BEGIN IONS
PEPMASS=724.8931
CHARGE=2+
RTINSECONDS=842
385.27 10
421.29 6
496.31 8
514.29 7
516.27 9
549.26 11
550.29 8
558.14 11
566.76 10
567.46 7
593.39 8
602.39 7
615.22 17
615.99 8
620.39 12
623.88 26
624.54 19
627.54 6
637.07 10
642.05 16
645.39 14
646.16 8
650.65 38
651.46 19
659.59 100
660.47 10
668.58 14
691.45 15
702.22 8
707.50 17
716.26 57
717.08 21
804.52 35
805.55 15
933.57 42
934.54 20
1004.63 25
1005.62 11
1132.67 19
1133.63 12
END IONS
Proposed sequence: YTRKAALEAQNAL
P(correct): 99%
Alternative assignments: none found
Mods: none
Elemental formula: C63H105N19O20
Calculated mass: 1447.7783 Da
Explained intensity: 61%
Backbone bonds with an ion: 10 of 12
Observed mass: 1447.772 Da
Fragment annotation: 659.59 [b12++], 716.26 [precursor-H2O++], 933.57 [b8], 804.52 [b7], 623.88 [b11++], 1004.63 [b9], 934.54 [b8 isotope], 1132.67 [b10], 691.45 [b6], 805.55 [b7 isotope], 645.39 [y6], 620.39 [b5], 1133.63 [b10 isotope], 1005.62 [b9 isotope], 549.26 [b4], 516.27 [y5], 602.39 [b5-H2O], 627.54 [y6-H2O], 421.29 [b3]

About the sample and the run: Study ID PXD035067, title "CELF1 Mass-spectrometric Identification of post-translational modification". The sample was prepared from Homo sapiens. The sample: strain: MCF-10A; material: cells, GFP-CELF1 immunoprecipitate gel band; genotype: overexpression of GFP-tagged wild-type CELF1; extract: chymotrypsin digest. Protease used: chymotrypsin. Peptides were fragmented with CID and the spectra were recorded on Orbitrap Fusion Lumos. Fragments were measured at unit resolution, so match them within 0.5 m/z.